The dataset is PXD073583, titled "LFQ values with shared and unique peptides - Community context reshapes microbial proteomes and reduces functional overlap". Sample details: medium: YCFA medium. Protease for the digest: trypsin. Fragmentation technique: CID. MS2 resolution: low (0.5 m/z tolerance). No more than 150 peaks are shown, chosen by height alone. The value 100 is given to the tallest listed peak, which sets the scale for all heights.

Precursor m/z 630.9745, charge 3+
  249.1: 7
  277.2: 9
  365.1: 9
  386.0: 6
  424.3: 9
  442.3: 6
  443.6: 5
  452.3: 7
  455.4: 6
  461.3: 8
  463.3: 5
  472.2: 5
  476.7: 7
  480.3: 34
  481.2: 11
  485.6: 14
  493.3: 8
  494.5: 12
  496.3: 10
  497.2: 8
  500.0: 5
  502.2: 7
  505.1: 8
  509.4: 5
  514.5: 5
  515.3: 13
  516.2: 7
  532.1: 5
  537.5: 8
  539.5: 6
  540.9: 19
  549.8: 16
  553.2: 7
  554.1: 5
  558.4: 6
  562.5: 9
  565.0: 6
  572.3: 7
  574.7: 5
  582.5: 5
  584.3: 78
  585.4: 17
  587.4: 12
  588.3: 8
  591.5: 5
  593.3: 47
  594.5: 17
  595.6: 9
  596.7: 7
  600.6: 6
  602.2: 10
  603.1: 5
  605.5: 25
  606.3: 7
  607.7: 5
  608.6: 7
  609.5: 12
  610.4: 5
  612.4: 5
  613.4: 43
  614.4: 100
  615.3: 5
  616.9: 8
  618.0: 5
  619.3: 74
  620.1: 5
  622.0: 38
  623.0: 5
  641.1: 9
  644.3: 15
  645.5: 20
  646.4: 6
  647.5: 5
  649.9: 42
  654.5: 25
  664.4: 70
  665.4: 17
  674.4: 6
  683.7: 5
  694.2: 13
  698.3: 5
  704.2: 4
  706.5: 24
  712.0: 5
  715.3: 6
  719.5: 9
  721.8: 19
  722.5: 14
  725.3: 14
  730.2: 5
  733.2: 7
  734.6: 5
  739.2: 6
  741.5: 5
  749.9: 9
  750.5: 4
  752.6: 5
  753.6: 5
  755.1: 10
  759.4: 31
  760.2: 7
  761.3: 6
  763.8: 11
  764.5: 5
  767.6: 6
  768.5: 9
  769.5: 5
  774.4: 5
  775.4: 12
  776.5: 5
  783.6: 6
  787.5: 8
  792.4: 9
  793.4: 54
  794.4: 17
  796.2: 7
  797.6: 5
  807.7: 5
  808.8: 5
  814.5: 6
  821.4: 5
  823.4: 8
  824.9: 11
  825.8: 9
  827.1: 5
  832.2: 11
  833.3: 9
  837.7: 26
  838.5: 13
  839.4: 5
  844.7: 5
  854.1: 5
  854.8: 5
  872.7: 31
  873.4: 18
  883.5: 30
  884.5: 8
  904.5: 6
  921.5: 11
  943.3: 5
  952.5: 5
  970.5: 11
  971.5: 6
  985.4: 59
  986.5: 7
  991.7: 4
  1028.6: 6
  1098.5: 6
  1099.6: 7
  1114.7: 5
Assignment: IPMLEPSDSQEALDFAK
P(correct): 0.99
PTMs: none
Chemical formula: C83H131N19O29S
Calculated monoisotopic mass: 1889.9081 Da
Mass error: -3.4 ppm
Intensity explained: 40%
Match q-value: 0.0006
Explained peaks: 365.1 [y3], 480.3 [y4], 593.3 [y5], 664.4 [y6], 793.4 [y7], 921.5 [y8], 505.1 [y9++], 562.5 [y10++], 654.5 [y12++], 455.4 [b4], 584.3 [b5], 768.5 [b7], 883.5 [b8], 970.5 [b9], 1098.5 [b10], 549.8 [b10++], 614.4 [b11++], 649.9 [b12++], 706.5 [b13++], 763.8 [b14++], 872.7 [b16++], 540.9 [b10-H2O++], 775.4 [y14++ or y7-H2O], 481.2 [y4 M+1], 585.4 [b5 M+1], 665.4 [y6 M+1], 769.5 [b7 M+1], 794.4 [y7 M+1], 884.5 [b8 M+1], 971.5 [b9 M+1]